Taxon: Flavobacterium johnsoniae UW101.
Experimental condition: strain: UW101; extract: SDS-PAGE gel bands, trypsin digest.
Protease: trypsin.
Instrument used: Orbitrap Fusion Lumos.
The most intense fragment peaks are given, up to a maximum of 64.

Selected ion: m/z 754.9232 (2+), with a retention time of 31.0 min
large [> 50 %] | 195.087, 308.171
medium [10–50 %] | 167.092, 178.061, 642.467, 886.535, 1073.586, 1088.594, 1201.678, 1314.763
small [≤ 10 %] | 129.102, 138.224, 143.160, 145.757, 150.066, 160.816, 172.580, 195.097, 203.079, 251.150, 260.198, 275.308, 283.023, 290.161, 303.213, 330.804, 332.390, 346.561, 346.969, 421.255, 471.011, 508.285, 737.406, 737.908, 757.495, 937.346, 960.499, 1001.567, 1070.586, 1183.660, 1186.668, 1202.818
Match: GHILSDEDLIIRK
How sure: 99%
Modified residues: none; Calculated monoisotopic mass: 1507.8358 Da; Precursor error: -2.6 ppm; Protein: Coproporphyrinogen-III oxidase (Fjoh_2542, A5FGU6)
Annotated peaks: 303.21 [y2] | 642.47 [y5] | 757.50 [y6] | 886.54 [y7] | 1001.57 [y8] | 1088.59 [y9] | 1201.68 [y10] | 1314.76 [y11] | 195.09 [b2] | 308.17 [b3] | 421.26 [b4] | 508.29 [b5] | 129.10 [y1-H2O] | 1070.59 [y9-H2O] | 1183.66 [y10-H2O] | 290.16 [b3-H2O] | 167.09 [a2] | 251.15 [int. HI]